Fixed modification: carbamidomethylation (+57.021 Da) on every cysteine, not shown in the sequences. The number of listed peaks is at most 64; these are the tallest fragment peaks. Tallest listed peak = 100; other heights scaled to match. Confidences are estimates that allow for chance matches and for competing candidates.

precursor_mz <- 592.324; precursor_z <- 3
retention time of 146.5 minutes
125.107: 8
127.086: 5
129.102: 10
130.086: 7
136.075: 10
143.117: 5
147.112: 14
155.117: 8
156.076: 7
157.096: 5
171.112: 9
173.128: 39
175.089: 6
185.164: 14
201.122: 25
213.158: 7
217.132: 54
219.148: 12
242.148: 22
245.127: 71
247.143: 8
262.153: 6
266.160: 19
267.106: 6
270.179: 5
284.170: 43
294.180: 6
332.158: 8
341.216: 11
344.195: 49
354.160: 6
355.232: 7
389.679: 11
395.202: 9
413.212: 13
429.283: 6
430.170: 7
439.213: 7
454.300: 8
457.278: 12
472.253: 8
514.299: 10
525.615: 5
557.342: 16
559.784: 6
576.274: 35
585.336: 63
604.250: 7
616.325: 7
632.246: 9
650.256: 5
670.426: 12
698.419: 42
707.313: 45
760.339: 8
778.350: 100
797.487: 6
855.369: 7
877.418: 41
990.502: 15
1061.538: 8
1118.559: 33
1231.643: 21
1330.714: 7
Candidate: LSPFVLGALVAMYEHK
Assignment confidence: 99%
Theoretical neutral mass: 1773.9488 Da
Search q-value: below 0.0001
Protein's organism: Sparus aurata
Annotation:
m/z 129.102: y_1-H2O
m/z 130.086: y_1-NH3
m/z 136.075: imm Y
m/z 143.117: LG-CO internal
m/z 147.112: y_1
m/z 171.112: LG internal
m/z 173.128: a_2
m/z 185.164: VL-CO internal
m/z 201.122: b_2
m/z 213.158: VL internal
m/z 217.132: PF-CO internal
m/z 219.148: FV-CO internal
m/z 242.148: LGA internal
m/z 245.127: PF internal
m/z 247.143: FV internal
m/z 266.160: y_2-H2O
m/z 267.106: EH internal
m/z 270.179: a_3
m/z 284.170: y_2
m/z 332.158: SPF internal
m/z 341.216: VLGA internal
m/z 344.195: PFV internal
m/z 354.160: y_5^2
m/z 355.232: LGAL internal
m/z 389.679: y_6^2
m/z 395.202: y_3-H2O
m/z 413.212: y_3
m/z 430.170: YEH internal
m/z 439.213: y_7^2
m/z 457.278: PFVL internal
m/z 514.299: PFVLG internal
m/z 525.615: y_14^3
m/z 559.784: y_10^2
m/z 576.274: y_4
m/z 585.336: PFVLGA internal
m/z 616.325: y_11^2
m/z 707.313: y_5
m/z 760.339: y_6-H2O
m/z 778.350: y_6
m/z 877.418: y_7
m/z 990.502: y_8
m/z 1061.538: y_9
m/z 1118.559: y_10
m/z 1231.643: y_11
m/z 1330.714: y_12

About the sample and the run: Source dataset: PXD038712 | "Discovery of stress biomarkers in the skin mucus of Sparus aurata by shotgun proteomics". The origin of the sample is Sparus aurata. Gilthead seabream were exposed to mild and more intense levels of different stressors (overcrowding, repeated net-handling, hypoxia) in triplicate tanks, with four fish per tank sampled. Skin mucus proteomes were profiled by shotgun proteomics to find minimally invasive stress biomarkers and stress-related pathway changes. Recorded for this sample: material: skin mucus; treatment: hypoxia. Peptides were produced with trypsin as the protease. Instrument of acquisition: Q Exactive.